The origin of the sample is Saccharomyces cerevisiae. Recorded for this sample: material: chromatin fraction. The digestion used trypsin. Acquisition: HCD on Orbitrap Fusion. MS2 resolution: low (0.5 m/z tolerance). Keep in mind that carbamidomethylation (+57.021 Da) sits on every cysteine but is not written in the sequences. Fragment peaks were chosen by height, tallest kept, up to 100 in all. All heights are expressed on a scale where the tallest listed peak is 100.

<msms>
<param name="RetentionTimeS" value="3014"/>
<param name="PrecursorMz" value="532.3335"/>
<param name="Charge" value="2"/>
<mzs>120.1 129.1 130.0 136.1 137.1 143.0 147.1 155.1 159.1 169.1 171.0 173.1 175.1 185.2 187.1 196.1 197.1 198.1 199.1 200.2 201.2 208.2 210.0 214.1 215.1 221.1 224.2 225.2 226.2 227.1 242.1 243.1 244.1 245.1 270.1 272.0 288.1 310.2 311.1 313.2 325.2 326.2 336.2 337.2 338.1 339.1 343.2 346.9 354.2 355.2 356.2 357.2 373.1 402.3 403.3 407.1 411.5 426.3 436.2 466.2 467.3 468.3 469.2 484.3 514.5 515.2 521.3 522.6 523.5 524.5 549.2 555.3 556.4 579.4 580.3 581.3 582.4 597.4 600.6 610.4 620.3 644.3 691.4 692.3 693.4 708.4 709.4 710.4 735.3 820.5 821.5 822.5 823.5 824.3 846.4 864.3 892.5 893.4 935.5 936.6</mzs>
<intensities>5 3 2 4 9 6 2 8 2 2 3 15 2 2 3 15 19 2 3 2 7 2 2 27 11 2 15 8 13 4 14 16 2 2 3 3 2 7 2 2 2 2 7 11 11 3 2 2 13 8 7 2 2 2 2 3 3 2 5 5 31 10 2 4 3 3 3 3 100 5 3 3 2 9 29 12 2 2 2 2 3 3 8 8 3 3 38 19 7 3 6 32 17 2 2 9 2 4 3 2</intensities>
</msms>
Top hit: QLIELLQAK[Label:13C(6)15N(2)] 99%
Modified residues: a heavy SILAC label on K9 | Molecular formula: C42[13C]6H86N10[15N]2O14 | Theoretical neutral mass: 1062.6528 Da | Bonds covered: 8 of 8 | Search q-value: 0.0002 | Taxon: Saccharomyces cerevisiae | Neutral mass: 1062.652 Da
Marked peaks:
137.1 y1-18
155.1 y1
208.2 y2-18
214.1 a2
224.2 b2-18
226.2 y2
242.1 b2
336.2 y3-18
337.2 b3-18 or y3-17
354.2 y3
355.2 b3
466.2 b4-18
467.3 y4
484.3 b4
523.5 precursor-18(2+)
579.4 b5-18
580.3 y5
581.3 y5 iso1
597.4 b5
691.4 y6-18
709.4 y6
820.5 b7-18
821.5 b7-17
822.5 y7
823.5 y7 iso1
935.5 y8
936.6 y8 iso1